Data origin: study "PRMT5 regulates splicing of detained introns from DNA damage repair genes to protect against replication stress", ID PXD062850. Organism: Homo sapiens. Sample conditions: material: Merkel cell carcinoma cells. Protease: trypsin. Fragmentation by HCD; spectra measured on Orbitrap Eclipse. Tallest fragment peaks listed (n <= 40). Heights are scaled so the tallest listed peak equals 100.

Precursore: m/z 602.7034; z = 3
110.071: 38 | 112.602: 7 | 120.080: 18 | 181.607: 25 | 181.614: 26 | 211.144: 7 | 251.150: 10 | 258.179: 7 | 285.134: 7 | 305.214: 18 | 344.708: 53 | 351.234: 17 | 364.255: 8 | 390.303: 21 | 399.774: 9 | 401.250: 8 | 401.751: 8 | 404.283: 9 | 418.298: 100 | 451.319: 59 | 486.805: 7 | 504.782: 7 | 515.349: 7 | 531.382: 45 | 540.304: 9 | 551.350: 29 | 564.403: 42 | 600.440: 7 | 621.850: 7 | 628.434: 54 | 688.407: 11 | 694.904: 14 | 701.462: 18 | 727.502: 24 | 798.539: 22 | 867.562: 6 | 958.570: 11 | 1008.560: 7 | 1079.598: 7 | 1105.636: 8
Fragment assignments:
- y1, 451.319
- y2, 564.403
- y3, 701.462
- y3(2+), 351.234
- y5, 1008.560
- y5(2+), 504.782
- y6, 1079.598
- y6(2+), 540.304
- y9(2+), 694.904
- b1, 418.298
- b2, 515.349
- b3, 628.434
- b4, 727.502
- b5, 798.539
- b6, 958.570
- b7, 1105.636
- b8(2+), 621.850
- a1, 390.303
- a3, 600.440
- int. PI, 211.144
- int. HL, 251.150
- int. FH, 285.134
- immonium H, 110.071
- immonium F, 120.080
- intact tag, 305.214
Peptide candidates: {"[TMTpro]-LPIVAC[Carbamidomethyl]FHLK[TMTpro]": 0.99}
PTMs: a TMTpro tag on the N-terminus, carbamidomethylation on C6 and a TMTpro tag on K10 | Formula: C73[13C]14H142N16[15N]4O18S | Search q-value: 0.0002 | Observed mass: 1805.088 Da | Order taken from the database: none